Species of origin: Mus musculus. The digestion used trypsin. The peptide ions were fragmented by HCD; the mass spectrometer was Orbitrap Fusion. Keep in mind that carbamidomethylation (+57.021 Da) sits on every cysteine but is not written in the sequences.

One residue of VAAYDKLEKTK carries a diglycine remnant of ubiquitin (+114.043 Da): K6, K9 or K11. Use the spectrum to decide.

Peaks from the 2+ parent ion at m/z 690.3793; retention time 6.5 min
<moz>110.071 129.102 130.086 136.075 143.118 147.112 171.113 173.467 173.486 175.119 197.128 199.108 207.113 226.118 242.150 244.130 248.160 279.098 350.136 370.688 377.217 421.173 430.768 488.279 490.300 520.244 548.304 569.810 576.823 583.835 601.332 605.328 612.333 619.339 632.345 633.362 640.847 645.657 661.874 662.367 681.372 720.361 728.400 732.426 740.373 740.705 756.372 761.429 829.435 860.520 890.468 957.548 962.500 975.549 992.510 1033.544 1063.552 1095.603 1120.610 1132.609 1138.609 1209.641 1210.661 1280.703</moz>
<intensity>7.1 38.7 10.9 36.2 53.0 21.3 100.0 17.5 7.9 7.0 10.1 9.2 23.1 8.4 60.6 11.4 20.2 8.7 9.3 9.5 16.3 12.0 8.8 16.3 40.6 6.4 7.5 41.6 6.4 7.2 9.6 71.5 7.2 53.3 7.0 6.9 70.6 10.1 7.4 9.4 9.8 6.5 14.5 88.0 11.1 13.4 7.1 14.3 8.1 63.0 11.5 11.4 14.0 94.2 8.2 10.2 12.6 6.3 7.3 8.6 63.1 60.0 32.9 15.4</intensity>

Modification site K9, peptide VAAYDKLEK(gg)TK. The ion evidence from y1 at 147.112, y2 at 248.160 and b9 at 1132.609 matches a modified K9 and not a modification on K11. With the modification on K9 there is a fit to y3 at 490.300, y4 at 619.339 and y5 at 732.426; with it on K6 there is not.

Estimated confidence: confident, 99%
Fragment assignments:
mz,ion
129.10,y1-H2O
130.09,y1-NH3
136.08,imm(Y)
143.12,a2
147.11,y1
171.11,b2
242.15,b3
244.13,internal DK
248.16,y2
279.10,internal YD
350.14,internal AYD
421.17,internal AAYD
430.77,y6 2+
488.28,y7 2+
490.30,y3
520.24,b5
569.81,y8 2+
601.33,y4-H2O
605.33,y9 2+
619.34,y4
632.35,y10-NH3 2+
640.85,y10 2+
681.37,p-H2O 2+
732.43,y5
761.43,b7
860.52,y6
890.47,b8
957.55,y7-H2O
975.55,y7
1120.61,y8-H2O
1132.61,b9
1138.61,y8
1209.64,y9
1280.70,y10